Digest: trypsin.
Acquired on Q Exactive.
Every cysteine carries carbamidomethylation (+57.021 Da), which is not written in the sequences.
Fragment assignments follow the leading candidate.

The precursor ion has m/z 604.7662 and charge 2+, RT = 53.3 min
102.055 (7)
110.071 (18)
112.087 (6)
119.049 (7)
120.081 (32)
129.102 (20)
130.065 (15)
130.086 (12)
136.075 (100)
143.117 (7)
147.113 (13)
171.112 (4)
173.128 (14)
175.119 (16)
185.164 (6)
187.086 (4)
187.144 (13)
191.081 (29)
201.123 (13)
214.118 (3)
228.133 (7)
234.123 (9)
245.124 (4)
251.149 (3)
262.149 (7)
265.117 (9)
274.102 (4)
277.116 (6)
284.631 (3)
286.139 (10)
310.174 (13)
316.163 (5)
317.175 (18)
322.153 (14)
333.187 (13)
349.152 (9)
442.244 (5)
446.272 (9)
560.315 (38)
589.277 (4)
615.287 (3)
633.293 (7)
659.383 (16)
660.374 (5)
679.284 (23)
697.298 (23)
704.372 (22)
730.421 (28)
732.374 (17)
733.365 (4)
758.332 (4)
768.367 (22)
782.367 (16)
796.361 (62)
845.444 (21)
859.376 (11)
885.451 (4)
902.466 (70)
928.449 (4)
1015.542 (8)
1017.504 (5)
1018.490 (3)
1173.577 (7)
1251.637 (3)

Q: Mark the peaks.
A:
| m/z | ion |
|---|---|
| 102.055 | immonium E |
| 120.081 | immonium F |
| 129.102 | y1-18 |
| 130.086 | y1-17 |
| 136.075 | immonium Y |
| 147.113 | y1 |
| 274.102 | int(TGD) |
| 310.174 | y2 |
| 322.153 | a2 |
| 758.332 | y6 |
| 859.376 | y7 |

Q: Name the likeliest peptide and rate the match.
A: YWTGDFEYK
P(correct): 0.98
Probable co-eluting peptide: RM[+15.9949]EYTVIGDAVNLASR, 3+, precursor 604.31. Ions: y1 175.119, y2 262.149, y3 333.187, y4 446.272, y5 560.315, y6 659.383, b5 697.298, y7 730.421, b6 796.361, y8 845.444, y9 902.466